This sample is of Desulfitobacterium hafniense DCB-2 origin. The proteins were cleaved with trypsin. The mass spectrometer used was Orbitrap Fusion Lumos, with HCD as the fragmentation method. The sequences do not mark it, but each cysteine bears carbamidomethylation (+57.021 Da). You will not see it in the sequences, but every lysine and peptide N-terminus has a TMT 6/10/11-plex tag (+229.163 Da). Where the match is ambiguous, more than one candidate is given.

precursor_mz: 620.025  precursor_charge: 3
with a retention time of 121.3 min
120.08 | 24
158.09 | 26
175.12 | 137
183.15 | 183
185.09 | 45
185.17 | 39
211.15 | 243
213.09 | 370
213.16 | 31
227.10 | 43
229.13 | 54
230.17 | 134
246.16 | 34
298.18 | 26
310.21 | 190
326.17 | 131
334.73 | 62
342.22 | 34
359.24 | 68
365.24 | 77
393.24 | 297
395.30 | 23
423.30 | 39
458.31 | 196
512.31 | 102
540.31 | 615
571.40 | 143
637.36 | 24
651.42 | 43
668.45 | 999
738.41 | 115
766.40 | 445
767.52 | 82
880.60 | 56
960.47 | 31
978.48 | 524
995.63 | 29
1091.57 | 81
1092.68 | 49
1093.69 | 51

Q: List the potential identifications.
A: YFPEPDLVPLVIAR, probability 90%

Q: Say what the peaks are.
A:
120.08: imm F
158.09: y1-NH3
175.12: y1
183.15: int(PL-CO)
185.09: int(PD-CO)
185.17: int(LV-CO)
211.15: int(PL)
213.09: int(PD)
213.16: int(LV)
227.10: int(PE)
229.13: y2-NH3
230.17: tag ion
246.16: y2
310.21: int(LVP)
326.17: int(PDL)
334.73: y6²⁺
342.22: y3-NH3
359.24: y3
365.24: a1
393.24: b1
423.30: int(LVPL)
458.31: y4
512.31: a2
540.31: b2
571.40: y5
637.36: b3
651.42: y6-NH3
668.45: y6
738.41: a4
766.40: b4
767.52: y7
880.60: y8
960.47: b6-H2O
978.48: b6
995.63: y9
1091.57: b7
1092.68: y10
1093.69: y10+i